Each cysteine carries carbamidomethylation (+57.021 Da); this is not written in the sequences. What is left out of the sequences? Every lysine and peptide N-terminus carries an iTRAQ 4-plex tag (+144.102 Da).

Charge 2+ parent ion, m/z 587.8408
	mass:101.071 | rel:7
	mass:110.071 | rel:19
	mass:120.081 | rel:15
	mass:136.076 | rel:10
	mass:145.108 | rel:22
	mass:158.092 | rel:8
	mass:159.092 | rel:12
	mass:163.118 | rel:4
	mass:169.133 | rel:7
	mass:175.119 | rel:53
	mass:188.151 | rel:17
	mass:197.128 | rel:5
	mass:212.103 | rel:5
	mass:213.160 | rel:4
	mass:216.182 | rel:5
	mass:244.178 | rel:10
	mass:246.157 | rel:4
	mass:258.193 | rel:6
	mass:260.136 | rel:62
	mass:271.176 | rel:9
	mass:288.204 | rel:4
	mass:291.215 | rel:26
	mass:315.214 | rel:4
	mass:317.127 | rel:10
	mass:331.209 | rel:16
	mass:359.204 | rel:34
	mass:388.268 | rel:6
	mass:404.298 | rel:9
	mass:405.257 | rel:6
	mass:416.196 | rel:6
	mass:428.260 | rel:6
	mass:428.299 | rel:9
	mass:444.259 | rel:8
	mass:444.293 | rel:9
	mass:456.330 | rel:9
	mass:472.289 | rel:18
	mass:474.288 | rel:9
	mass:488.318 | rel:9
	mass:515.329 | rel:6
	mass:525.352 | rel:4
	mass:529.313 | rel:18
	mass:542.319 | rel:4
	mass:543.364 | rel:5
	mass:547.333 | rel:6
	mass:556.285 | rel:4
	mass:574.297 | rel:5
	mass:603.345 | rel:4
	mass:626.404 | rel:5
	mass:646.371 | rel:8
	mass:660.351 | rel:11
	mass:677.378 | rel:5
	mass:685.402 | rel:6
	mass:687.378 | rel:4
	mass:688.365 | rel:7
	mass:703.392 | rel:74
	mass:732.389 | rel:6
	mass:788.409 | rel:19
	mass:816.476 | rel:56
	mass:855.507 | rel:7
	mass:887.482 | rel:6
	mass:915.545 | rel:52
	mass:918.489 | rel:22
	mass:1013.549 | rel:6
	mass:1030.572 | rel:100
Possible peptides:
1. DVLGMQVLR, near certain, 99%
Formula: C48[13C]3H91N14[15N]O14S; Calculated mass: 1173.6662 Da; Precursor mass error: +0.8 ppm; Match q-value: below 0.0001; Protein: Glyoxalase domain-containing protein 4 (Glod4, Q9CPV4); Protein positions: 25-33; Species: Mus musculus; Stretches of unproven order: none
Interpreted peaks:
	mass:101.071 | rel:7 | label:Imm-Q
	mass:110.071 | rel:19 | label:unknown
	mass:120.081 | rel:15 | label:unknown
	mass:136.076 | rel:10 | label:unknown
	mass:145.108 | rel:22 | label:whole tag
	mass:158.092 | rel:8 | label:y1-NH3
	mass:159.092 | rel:12 | label:unknown
	mass:163.118 | rel:4 | label:unknown
	mass:169.133 | rel:7 | label:unknown
	mass:175.119 | rel:53 | label:y1
	mass:188.151 | rel:17 | label:unknown
	mass:197.128 | rel:5 | label:unknown
	mass:212.103 | rel:5 | label:unknown
	mass:213.160 | rel:4 | label:VL internal
	mass:216.182 | rel:5 | label:unknown
	mass:244.178 | rel:10 | label:unknown
	mass:246.157 | rel:4 | label:unknown
	mass:258.193 | rel:6 | label:unknown
	mass:260.136 | rel:62 | label:b1
	mass:271.176 | rel:9 | label:y2-NH3
	mass:288.204 | rel:4 | label:y2
	mass:291.215 | rel:26 | label:unknown
	mass:315.214 | rel:4 | label:unknown
	mass:317.127 | rel:10 | label:GMQ internal
	mass:331.209 | rel:16 | label:a2
	mass:359.204 | rel:34 | label:b2
	mass:388.268 | rel:6 | label:unknown
	mass:404.298 | rel:9 | label:unknown
	mass:405.257 | rel:6 | label:unknown
	mass:416.196 | rel:6 | label:GMQV internal
	mass:428.260 | rel:6 | label:unknown
	mass:428.299 | rel:9 | label:unknown
	mass:444.259 | rel:8 | label:unknown
	mass:444.293 | rel:9 | label:a3
	mass:456.330 | rel:9 | label:unknown
	mass:472.289 | rel:18 | label:b3
	mass:474.288 | rel:9 | label:unknown
	mass:488.318 | rel:9 | label:unknown
	mass:515.329 | rel:6 | label:y4
	mass:525.352 | rel:4 | label:unknown
	mass:529.313 | rel:18 | label:b4
	mass:542.319 | rel:4 | label:unknown
	mass:543.364 | rel:5 | label:unknown
	mass:547.333 | rel:6 | label:unknown
	mass:556.285 | rel:4 | label:unknown
	mass:574.297 | rel:5 | label:unknown
	mass:603.345 | rel:4 | label:unknown
	mass:626.404 | rel:5 | label:unknown
	mass:646.371 | rel:8 | label:y5
	mass:660.351 | rel:11 | label:b5
	mass:677.378 | rel:5 | label:unknown
	mass:685.402 | rel:6 | label:unknown
	mass:687.378 | rel:4 | label:unknown
	mass:688.365 | rel:7 | label:unknown
	mass:703.392 | rel:74 | label:y6
	mass:732.389 | rel:6 | label:unknown
	mass:788.409 | rel:19 | label:b6
	mass:816.476 | rel:56 | label:y7
	mass:855.507 | rel:7 | label:unknown
	mass:887.482 | rel:6 | label:b7
	mass:915.545 | rel:52 | label:y8
	mass:918.489 | rel:22 | label:unknown
	mass:1013.549 | rel:6 | label:unknown
	mass:1030.572 | rel:100 | label:unknown

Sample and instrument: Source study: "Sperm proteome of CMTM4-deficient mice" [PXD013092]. The sample is from Mus musculus. Cmtm4 knockout mice made by CRISPR-Cas9 show male infertility. Sperm proteins from pooled knockout and wild-type mice were compared by iTRAQ-labelled quantitative proteomics. Sample conditions: material: sperm; itraq mix: Cmtm4 knockout and wild type. Proteins were subjected to digestion with trypsin. What were the spectra measured on? Q Exactive.